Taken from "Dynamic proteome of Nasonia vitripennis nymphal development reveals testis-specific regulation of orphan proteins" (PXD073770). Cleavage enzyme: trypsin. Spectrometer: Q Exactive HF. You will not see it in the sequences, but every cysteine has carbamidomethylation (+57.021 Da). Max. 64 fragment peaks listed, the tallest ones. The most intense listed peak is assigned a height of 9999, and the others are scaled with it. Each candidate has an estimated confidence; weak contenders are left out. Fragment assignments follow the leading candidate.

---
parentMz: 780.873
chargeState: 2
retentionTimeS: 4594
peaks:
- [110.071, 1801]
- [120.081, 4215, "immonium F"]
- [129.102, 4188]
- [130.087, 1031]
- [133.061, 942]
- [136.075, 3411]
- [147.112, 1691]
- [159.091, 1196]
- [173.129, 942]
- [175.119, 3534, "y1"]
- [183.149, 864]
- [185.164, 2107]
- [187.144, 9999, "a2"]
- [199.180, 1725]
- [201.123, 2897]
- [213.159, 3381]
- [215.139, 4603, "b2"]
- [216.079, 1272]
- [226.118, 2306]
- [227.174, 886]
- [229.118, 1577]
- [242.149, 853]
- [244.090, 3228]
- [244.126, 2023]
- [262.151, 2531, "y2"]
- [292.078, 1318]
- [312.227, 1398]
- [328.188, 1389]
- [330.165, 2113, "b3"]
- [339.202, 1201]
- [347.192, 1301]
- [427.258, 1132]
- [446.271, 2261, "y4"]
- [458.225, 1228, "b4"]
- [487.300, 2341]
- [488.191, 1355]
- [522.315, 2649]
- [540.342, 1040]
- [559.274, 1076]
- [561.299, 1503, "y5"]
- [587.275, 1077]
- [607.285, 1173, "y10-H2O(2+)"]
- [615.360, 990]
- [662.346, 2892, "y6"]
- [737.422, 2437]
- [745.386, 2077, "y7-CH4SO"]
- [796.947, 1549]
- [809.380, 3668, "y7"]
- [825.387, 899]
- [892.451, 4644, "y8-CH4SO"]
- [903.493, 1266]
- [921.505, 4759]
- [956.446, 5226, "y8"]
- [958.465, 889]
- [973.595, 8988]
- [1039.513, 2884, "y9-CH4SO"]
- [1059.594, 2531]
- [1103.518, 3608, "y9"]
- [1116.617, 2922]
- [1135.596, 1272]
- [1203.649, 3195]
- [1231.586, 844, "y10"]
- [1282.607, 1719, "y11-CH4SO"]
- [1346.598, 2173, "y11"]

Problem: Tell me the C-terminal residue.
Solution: Arginine, symbol R.

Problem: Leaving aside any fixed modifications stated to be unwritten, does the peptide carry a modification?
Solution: Yes, report oxidation on M7.

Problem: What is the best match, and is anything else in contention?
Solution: TLDQFFM[+15.9949]TDAISR
P(correct): 0.99
Likely interfering peptide: VIVLDVPSPPEGPLK (2+), giving 147.112: y1, 213.159: b2, 312.227: b3, 540.342: b5, 737.422: y7, 921.505: y9, 1135.596: y11